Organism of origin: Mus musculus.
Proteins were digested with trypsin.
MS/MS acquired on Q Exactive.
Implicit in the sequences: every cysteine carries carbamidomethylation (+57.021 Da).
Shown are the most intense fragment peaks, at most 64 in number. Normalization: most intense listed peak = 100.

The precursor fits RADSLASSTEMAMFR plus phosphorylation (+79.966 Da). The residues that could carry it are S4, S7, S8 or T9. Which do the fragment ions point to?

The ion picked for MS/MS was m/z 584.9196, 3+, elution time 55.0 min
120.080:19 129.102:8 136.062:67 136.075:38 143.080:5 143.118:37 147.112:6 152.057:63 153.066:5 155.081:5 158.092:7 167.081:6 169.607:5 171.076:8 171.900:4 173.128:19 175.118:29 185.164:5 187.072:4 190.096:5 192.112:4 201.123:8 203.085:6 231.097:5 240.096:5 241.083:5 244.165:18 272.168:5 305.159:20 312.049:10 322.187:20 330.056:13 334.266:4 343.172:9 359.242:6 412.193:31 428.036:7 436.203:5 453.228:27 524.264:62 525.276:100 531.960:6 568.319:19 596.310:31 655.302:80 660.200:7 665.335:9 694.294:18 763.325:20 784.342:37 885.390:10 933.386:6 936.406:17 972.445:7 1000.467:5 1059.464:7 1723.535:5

b6 at 694.294 and y9 at 1059.464 can be explained by S4 but not by S7. b6 at 694.294, y8 at 972.445 and y9 at 1059.464 can be explained by S4 but not by S8. Putting the modification on S4 matches b6 at 694.294, y7 at 885.390 and y9 at 1059.464; putting it on T9 does not. RADS[Phospho]LASSTEMAMFR, modified at S4.

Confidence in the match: confident, 99%
Peak labels: 525.276 -> b5-H3PO4; 655.302 -> y5; 524.264 -> y4; 784.342 -> y6; 412.193 -> b4-H3PO4; 596.310 -> b6-H3PO4; 175.118 -> y1; 453.228 -> y3; 305.159 -> y2-NH3; 322.187 -> y2; 763.325 -> b7-H2O; 120.080 -> immonium F; 694.294 -> b6; 885.390 -> y7; 343.172 -> b3; 1059.464 -> y9; 158.092 -> y1-NH3; 972.445 -> y8; 203.085 -> internal-MA; 1000.467 -> b10-H3PO4; 436.203 -> y3-NH3; 231.097 -> internal-TE; 187.072 -> internal-AD